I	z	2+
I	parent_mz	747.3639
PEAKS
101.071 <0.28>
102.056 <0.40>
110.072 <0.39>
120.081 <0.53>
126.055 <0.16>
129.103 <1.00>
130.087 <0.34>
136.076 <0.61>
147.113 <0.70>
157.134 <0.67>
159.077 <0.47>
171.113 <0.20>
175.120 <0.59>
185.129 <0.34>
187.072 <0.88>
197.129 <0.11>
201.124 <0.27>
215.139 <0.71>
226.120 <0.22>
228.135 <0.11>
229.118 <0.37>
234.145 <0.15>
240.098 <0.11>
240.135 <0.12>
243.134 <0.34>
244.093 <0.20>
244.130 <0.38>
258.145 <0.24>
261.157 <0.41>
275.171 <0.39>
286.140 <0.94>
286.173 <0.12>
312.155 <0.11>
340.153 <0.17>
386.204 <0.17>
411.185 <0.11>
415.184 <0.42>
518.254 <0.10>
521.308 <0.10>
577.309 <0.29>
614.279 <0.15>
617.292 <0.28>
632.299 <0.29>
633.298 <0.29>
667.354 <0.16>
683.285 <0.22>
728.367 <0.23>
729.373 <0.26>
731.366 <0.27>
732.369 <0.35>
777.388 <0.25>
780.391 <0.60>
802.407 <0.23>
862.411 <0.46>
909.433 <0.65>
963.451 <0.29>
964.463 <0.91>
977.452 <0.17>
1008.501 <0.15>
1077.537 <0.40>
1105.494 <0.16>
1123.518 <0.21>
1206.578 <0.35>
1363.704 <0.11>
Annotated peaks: y1 = 147.113 | y2 = 234.145 | y8 = 780.391 | y9 = 909.433 | y10 = 1008.501 | y11 = 1123.518 | b2 = 243.134 | y1-H2O = 129.103 | y1-NH3 = 130.087 | y12-H2O(2+) = 617.292 | a2 = 215.139 | imm. Q = 101.071 | imm. E = 102.056
Candidate: LEQDVEGSMSALSK (99%)
Modified residues: none
Monoisotopic mass: 1492.7079 Da
Mass error: +3.6 ppm
Share of listed intensity explained: 27%
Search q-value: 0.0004
Species: Trypanosoma brucei
Precursor neutral mass: 1492.713 Da
Residues the ladder does not order: L1-E2, G7-L12

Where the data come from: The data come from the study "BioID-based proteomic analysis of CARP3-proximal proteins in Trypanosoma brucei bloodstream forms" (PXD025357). Origin (species): Trypanosoma brucei. Conditions of this sample: material: cells; time: bloodstream form. Digestion protease: trypsin. Analysis was carried out on Q Exactive. Processing: isotope clusters collapsed and converted to charge 1; other peaks left as measured.